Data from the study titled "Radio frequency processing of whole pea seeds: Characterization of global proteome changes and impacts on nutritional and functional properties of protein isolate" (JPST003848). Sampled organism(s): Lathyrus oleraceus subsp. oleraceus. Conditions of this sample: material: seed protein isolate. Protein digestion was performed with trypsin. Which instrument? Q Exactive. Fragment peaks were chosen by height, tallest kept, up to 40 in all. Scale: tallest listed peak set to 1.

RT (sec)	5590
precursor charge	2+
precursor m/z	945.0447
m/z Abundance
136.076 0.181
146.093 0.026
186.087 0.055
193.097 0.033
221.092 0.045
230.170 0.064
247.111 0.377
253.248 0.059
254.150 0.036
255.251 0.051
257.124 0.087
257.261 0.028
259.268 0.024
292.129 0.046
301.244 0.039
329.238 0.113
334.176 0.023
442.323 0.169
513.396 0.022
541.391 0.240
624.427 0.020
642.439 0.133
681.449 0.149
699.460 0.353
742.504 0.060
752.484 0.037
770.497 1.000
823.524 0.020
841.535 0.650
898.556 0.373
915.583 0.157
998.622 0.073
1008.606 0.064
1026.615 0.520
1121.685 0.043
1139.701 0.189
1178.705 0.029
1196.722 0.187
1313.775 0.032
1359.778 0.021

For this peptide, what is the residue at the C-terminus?
It is methionine (M).

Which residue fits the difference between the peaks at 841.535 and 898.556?
The match is glycine (G): gap 57.021, residue mass 57.021.

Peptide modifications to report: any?
Affirmative: a TMT 6/10/11-plex tag on the N-terminus.

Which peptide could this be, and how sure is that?
[TMT6plex]-VLVTGAAGQIGYALVPM, probability 99%

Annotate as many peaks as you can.
247.111 [y(2)], 329.238 [b(1)], 442.323 [b(2)], 541.391 [b(3)], 642.439 [b(4)], 699.460 [b(5)], 770.497 [b(6)], 841.535 [b(7)], 898.556 [b(8)], 1026.615 [b(9)], 1139.701 [b(10)], 1196.722 [b(11)], 1359.778 [b(12)], 624.427 [b(4)-H2O], 681.449 [b(5)-H2O], 752.484 [b(6)-H2O], 823.524 [b(7)-H2O], 1008.606 [b(9)-H2O], 1121.685 [b(10)-H2O], 1178.705 [b(11)-H2O], 301.244 [a(1)], 513.396 [a(3)], 742.504 [a(6)], 998.622 [a(9)], 186.087 [internal GQ], 193.097 [internal GY-CO], 221.092 [internal GY], 257.124 [internal AGQ], 292.129 [internal GYA], 334.176 [internal IGY], 136.076 [immonium Y], 230.170 [tag ion]

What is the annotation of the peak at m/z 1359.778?
m/z 1359.778 = b(12); the first 12 residues (VLVTGAAGQIGY), charge 1+.